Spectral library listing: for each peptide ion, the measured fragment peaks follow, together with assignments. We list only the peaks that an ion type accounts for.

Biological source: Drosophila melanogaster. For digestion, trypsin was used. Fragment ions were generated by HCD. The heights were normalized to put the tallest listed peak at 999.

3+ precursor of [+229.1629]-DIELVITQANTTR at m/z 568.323
101.071 42 Q immonium
102.055 21 E immonium
112.087 25 R-NH3 immonium
158.093 79 y1-NH3
175.119 192 y1
186.087 48 AN internal
197.129 29 IT-H2O internal
198.087 24 NT-H2O internal
200.103 20 QA internal
203.103 22 TT internal
212.103 22 TQ-H2O internal
215.139 21 IT internal
216.098 39 NT internal
230.114 112 TQ internal
230.170 97 tag ion
259.140 87 y2-NH3
276.167 48 y2
287.135 21 ANT internal
301.151 32 TQA internal
345.197 270 b1
360.188 31 y3-NH3
377.214 42 y3
430.286 105 a2
458.281 208 b2
474.232 53 y4-NH3
491.257 90 y4
559.330 172 a3
562.294 181 y5
587.324 999 b3
672.414 127 a4
673.326 50 y6-NH3
690.354 102 y6
700.408 572 b4
771.482 38 a5
791.401 194 y7
799.477 186 b5
904.485 57 y8
Certainty: confident

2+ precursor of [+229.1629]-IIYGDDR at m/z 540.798
112.087 103 R-NH3 immonium
136.076 343 Y immonium
157.109 23 y1-H2O
158.092 227 y1-NH3
175.119 807 y1
221.092 41 YG internal
230.170 999 tag ion
249.160 109 IY-CO internal
272.136 26 y2-H2O
273.119 183 y2-NH3
277.155 27 IY internal
288.083 28 GDD internal
290.146 740 y2
315.259 344 a1
336.119 70 YGD internal
343.254 401 b1
388.146 32 y3-NH3
428.343 58 a2
445.167 56 y4-NH3
451.146 65 YGDD internal
456.338 211 b2
462.194 23 y4
608.231 59 y5-NH3
619.403 48 b3
625.258 38 y5
676.424 49 b4
738.341 50 y6
791.453 39 b5
Certainty: confident